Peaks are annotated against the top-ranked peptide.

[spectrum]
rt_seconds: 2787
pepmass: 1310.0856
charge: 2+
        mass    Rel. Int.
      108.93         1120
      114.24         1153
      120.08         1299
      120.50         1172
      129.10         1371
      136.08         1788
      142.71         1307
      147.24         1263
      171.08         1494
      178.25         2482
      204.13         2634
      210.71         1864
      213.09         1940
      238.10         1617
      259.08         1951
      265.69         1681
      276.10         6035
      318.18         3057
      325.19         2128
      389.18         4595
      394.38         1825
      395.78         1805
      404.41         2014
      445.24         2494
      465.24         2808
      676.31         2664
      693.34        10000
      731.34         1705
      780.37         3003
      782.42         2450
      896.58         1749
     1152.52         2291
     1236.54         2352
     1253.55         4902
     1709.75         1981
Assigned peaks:
204.13  y2
318.18  y3
465.24  y4
693.34  y6
780.37  y7
1253.55  y13
1709.75  y17
276.10  b2
389.18  b3
129.10  y1-H2O
676.31  y6-NH3
1236.54  y13-NH3
259.08  b2-NH3
325.19  b3-CH4SO
120.08  immonium F
Possible sequences: {"M[+15.9949]QLC[+57.0215]FLTNNDITGGNSGSPMFNGK": 0.90}
Monoisotopic mass: 2618.1563 Da
Precursor mass error: +0.1 ppm
Precursor neutral mass: 2618.157 Da
Stretches of unproven order: M1-Q2, C4-T7, N8-I11, T12-G17, P19-M20, G23-K24

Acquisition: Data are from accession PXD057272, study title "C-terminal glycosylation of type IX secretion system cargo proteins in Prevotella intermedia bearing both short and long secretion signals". The biological source of the sample is Prevotella intermedia ATCC 25611 = DSM 20706. Recorded for this sample: strain: ATCC 25611; medium: brain-heart infusion and tryptic soy broth with hemin, vitamin K and cysteine; time: 24 h growth. Proteins were subjected to digestion with trypsin. The spectra were recorded on Orbitrap Fusion Lumos.